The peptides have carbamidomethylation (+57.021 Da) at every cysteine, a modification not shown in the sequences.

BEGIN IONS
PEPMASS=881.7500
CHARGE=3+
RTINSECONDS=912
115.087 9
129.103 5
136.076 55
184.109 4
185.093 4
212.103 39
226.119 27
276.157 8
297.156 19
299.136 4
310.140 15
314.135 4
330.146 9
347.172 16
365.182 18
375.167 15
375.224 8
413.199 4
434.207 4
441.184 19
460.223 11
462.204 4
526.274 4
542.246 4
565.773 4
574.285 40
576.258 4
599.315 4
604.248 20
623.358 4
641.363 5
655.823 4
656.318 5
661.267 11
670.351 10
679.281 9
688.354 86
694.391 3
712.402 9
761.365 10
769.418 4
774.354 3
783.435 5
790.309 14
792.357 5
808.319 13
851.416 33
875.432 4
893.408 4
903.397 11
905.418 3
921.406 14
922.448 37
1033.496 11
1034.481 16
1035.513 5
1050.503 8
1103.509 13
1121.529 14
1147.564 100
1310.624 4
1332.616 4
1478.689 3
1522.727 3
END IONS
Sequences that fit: {"EPTMYGEILSPNYPQAYPSEVEK via the M+1 peak": "90%"}
Modifications: none
Calculated mass: 2641.2258 Da
Backbone bonds with an ion: 13 of 22
Observed mass: 2642.228 Da (M+1 peak)
Order taken from the database: E1-G6, P11-N12, P18-E20, E22-K23
Explained peaks:
276.16 y2
375.22 y3
688.35 y6
851.42 y7
922.45 y8
1050.50 y9
1147.56 y10
574.29 y10^2
1310.62 y11
655.82 y11^2
761.37 y13^2
679.28 b6
808.32 b7
921.41 b8
1034.48 b9
1121.53 b10
1332.62 b12
129.10 y1-H2O
670.35 y6-H2O
905.42 y8-NH3
1033.50 y9-NH3
565.77 y10-NH3^2
310.14 b3-H2O
441.18 b4-H2O
604.25 b5-H2O
661.27 b6-H2O
790.31 b7-H2O
903.40 b8-H2O
1103.51 b10-H2O
893.41 a8
184.11 PN-CO internal
185.09 SP internal
212.10 PN internal
226.12 PQ internal
297.16 PQA internal
299.14 SPN internal
314.14 PSE internal
330.15 PTM internal
375.17 PNY internal
542.25 PSEVE internal
136.08 Imm-Y
656.32 y11^2 13C

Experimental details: Origin (species): Homo sapiens. Ion dissociation was performed by HCD.